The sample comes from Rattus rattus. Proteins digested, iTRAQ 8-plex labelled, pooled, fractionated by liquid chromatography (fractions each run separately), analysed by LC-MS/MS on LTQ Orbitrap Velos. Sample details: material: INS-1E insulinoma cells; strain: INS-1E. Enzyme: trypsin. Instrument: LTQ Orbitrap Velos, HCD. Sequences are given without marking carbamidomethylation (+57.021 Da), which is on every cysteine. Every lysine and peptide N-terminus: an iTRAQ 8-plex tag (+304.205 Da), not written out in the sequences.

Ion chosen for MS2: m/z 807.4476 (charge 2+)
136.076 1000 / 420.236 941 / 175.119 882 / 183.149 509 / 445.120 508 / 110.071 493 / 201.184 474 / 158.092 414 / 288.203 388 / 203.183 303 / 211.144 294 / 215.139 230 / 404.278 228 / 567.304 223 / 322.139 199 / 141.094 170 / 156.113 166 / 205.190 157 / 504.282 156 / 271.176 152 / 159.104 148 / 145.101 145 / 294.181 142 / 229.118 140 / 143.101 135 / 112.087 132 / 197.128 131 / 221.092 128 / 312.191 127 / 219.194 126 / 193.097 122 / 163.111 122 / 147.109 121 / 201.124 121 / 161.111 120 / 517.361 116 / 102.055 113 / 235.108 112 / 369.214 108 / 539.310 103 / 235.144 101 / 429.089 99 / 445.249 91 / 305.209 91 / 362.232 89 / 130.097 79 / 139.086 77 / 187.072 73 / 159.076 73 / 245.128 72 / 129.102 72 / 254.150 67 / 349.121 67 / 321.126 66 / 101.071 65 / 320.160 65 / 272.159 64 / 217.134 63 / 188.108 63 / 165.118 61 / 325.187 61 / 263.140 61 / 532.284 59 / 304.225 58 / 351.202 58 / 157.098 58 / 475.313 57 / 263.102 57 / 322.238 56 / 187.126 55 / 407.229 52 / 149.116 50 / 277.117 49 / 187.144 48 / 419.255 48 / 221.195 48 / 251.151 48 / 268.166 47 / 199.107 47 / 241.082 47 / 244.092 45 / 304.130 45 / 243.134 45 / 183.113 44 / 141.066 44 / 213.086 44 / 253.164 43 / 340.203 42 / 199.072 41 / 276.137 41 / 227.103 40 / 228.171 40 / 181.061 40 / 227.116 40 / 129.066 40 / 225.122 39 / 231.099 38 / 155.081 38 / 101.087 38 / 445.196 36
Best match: DFPLTGYVELR
Confidence: 0.95
Mass error: +2.4 ppm
Explained intensity: 39%
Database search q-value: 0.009
Source protein: NADH dehydrogenase [ubiquinone] iron-sulfur protein 3, mitochondrial (Ndufs3, D3ZG43)
Observed mass: 1612.881 Da
Order taken from the database: P3-G6, Y7-E9
Fragment matches:
immonium Y: 136.076
b1+: 420.236
y1+: 175.119
y1-NH3+: 158.092
y2+: 288.203
b2+: 567.304
int. TGY: 322.139
y2-NH3+: 271.176
int. PLT-H2O: 294.181
immonium R-NH3: 112.087
int. PLT: 312.191
immonium E: 102.055
int. PLTG: 369.214
a2+: 539.310
intact tag: 305.209
int. LTG-H2O: 254.150
int. GYV: 320.160
int. LTG: 272.159
int. PLTGY: 532.284
int. TGY-H2O: 304.130
y5++: 340.203